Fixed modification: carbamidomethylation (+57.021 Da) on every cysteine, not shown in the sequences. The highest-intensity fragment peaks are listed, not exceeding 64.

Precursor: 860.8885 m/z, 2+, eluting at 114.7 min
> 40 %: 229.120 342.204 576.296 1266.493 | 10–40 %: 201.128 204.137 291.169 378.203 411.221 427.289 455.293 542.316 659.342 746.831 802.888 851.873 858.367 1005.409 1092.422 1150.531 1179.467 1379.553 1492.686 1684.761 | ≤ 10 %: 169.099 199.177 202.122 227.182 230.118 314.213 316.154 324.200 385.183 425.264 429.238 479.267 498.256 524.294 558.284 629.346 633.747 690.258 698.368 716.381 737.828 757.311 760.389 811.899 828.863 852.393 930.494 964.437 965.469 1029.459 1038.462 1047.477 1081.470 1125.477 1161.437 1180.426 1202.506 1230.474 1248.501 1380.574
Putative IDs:
* VELLSSSM[+15.9949]TT[+79.9663]PTSSGK, 98%
Calculated mass: 1719.7638 Da; Precursor mass error: -0.8 ppm; Cleavages seen: 12 of 15; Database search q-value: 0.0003; Observed mass: 1719.762 Da; Residues whose order the peaks leave open: V1-E2, P11-T12, G15-K16
Ion assignments: 229.120 = b2, 342.204 = b3, 576.296 = y6, 1266.493 = y12, 378.203 = y4, 851.873 = precursor-H2O(2+), 455.293 = b4, 1179.467 = y11, 291.169 = y3, 1092.422 = y10, 858.367 = y8, 1379.553 = y13, 1005.409 = y9, 746.831 = y14(2+), 542.316 = b5, 204.137 = y2, 659.342 = y7-H3PO4, 1492.686 = y14, 760.389 = y8-H3PO4, 811.899 = precursor-H3PO4(2+), 1248.501 = y12-H2O, 716.381 = b7, 757.311 = y7, 314.213 = a3, 558.284 = y6-H2O, 737.828 = y14-H2O(2+), 1161.437 = y11-H2O, 1202.506 = y12-CH4SO, 629.346 = b6, 698.368 = b7-H2O, 633.747 = y12(2+), 1081.470 = y11-H3PO4

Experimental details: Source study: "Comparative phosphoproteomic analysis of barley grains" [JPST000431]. The study asks how abscisic acid signalling through protein phosphorylation changes during after-ripening, when barley seed dormancy is lost. Phosphoproteomes of embryos from barley grains were compared. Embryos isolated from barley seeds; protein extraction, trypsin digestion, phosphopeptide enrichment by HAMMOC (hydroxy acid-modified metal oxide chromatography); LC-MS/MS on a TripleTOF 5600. Sample details: organism: Hordeum vulgare; material: seed embryo; extract: phosphopeptide enrichment (HAMMOC). Cleavage enzyme: trypsin. Source instrument: TripleTOF 5600.